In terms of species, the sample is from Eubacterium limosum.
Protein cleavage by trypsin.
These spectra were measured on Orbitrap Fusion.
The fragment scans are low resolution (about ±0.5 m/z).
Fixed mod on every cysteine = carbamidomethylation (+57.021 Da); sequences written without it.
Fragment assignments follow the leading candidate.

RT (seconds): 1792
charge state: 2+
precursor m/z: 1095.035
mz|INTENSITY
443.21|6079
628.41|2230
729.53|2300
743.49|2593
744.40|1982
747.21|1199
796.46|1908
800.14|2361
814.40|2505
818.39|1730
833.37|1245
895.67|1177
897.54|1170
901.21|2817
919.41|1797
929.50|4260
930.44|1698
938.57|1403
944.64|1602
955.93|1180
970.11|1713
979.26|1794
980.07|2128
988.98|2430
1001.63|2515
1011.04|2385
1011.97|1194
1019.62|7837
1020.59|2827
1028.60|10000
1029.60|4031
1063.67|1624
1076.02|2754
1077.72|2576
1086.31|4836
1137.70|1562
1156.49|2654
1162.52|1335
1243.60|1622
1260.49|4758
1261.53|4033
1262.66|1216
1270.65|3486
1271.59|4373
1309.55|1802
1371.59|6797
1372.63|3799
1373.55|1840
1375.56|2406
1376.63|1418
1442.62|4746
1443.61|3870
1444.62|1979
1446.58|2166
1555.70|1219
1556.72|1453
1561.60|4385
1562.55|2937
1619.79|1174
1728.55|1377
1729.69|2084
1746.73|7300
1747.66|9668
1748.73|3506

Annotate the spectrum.
| m/z | ion |
|---|---|
| 443.21 | y4+ |
| 628.41 | y6+ |
| 747.21 | b7+ |
| 814.40 | y8+ |
| 818.39 | b8+ |
| 919.41 | b9+ |
| 929.50 | y9+ |
| 930.44 | y9+ 13C |
| 944.64 | y18++ |
| 1028.60 | y10+ or b20++ |
| 1086.31 | precursor-H2O++ |
| 1156.49 | y11+ |
| 1243.60 | b12-NH3+ |
| 1260.49 | b12+ |
| 1261.53 | b12+ 13C |
| 1270.65 | y12+ |
| 1371.59 | y13+ |
| 1372.63 | y13+ 13C |
| 1375.56 | b13+ |
| 1376.63 | b13+ 13C |
| 1442.62 | y14+ |
| 1443.61 | y14+ 13C |
| 1446.58 | b14+ |
| 1555.70 | y15+ |
| 1556.72 | y15+ 13C |
| 1561.60 | b15+ |
| 1562.55 | b15+ 13C |
| 1729.69 | b17-NH3+ |
| 1746.73 | b17+ |
| 1747.66 | b17+ 13C |

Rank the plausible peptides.
1) AVMCATLATNQVDADGKPIVD: 99%

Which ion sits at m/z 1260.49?
m/z 1260.49, ion b12+, the first 12 residues (AVMCATLATNQV), charge 1+.

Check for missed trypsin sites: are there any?
Missed cleavages: none.

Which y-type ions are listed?
y4, y6, y8, y9, y11, y12, y13, y14, y15 and y18.